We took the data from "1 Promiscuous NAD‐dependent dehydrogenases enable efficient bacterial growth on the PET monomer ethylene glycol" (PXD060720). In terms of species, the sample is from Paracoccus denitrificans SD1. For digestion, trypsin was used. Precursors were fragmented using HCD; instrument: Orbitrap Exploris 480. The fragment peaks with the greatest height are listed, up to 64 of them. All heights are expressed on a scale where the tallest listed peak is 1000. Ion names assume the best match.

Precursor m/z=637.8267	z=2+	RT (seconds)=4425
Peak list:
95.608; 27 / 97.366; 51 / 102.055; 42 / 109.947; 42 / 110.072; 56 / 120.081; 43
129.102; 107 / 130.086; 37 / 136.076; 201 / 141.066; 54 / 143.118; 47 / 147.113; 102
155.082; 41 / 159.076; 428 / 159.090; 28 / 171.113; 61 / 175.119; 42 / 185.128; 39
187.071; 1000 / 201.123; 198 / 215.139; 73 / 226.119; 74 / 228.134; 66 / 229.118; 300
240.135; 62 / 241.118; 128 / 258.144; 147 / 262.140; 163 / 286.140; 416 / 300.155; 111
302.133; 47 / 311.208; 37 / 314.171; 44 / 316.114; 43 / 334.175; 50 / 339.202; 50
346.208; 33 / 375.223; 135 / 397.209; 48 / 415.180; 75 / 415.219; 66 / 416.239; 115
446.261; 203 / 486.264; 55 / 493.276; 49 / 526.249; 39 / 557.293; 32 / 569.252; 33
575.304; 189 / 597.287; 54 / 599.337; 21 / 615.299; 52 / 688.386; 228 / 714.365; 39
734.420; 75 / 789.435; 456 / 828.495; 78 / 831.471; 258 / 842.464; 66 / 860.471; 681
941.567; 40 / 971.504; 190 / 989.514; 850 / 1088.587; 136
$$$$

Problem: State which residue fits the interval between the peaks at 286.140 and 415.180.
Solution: The distance between the peaks is 129.040, which fits the residue mass of glutamate (E), 129.043.

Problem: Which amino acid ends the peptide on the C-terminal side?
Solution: K, lysine.

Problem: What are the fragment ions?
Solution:
y1 +K: 147.113
y2 +D: 262.140
y3 +L: 375.223
y4 +A: 446.261
y5 +E: 575.304
y6 +L: 688.386
y7 +T: 789.435
y8 +A: 860.471
y9 +E: 989.514
y10 +V: 1088.587
b2 +DA: 187.071
b3 +V: 286.140
b4 +E: 415.180
y1-H2O: 129.102
y1-NH3: 130.086
y5-H2O: 557.293
y8-H2O: 842.464
y9-H2O: 971.504
b6-H2O: 569.252
a2: 159.076
a3: 258.144
internal-AV-CO: 143.118
internal-AV: 171.113
internal-AL: 185.128
internal-VE-CO: 201.123
internal-TL: 215.139
internal-VE: 229.118
internal-AVE: 300.155
internal-EAT: 302.133
internal-LEA: 314.171
internal-EATL: 415.219
immonium E: 102.055

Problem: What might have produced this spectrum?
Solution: {"DAVEATLEALDK": "99%"}